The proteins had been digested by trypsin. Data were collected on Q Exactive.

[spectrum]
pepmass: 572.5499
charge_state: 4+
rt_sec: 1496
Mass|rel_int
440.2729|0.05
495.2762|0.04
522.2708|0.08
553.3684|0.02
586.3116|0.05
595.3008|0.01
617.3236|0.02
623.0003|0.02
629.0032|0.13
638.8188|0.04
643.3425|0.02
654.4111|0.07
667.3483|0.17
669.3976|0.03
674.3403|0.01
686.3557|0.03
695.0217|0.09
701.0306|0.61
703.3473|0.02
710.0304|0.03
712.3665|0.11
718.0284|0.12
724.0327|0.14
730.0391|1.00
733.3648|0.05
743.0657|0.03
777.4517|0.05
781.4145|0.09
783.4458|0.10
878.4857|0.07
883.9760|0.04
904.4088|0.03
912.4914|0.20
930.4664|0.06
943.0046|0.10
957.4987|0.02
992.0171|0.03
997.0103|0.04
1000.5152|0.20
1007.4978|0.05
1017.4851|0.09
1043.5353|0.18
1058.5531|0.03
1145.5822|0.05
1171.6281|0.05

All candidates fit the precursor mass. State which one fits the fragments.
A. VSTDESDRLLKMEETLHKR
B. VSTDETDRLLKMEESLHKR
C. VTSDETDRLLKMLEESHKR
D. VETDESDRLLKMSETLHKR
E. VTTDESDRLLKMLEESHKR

The peptide is VSTDESDRLLKMEETLHKR (A). Series b and y, matched ions: 16 for A, 10 for B, 9 for C, 4 for D and 4 for E.

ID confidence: 0.99
Labelled peaks: y_3 = 440.2729 | y_8^2+ = 522.2708 | y_9^2+ = 586.3116 | y_15^3+ = 629.0032 | y_5 = 654.4111 | y_16^3+ = 667.3483 | y_17^3+ = 701.0306 | y_18^3+ = 730.0391 | y_12^2+ = 777.4517 | y_6 = 783.4458 | y_14^2+ = 878.4857 | y_7 = 912.4914 | y_15^2+ = 943.0046 | y_16-NH3^2+ = 992.0171 | y_16^2+ = 1000.5152 | y_8 = 1043.5353 | y_9 = 1171.6281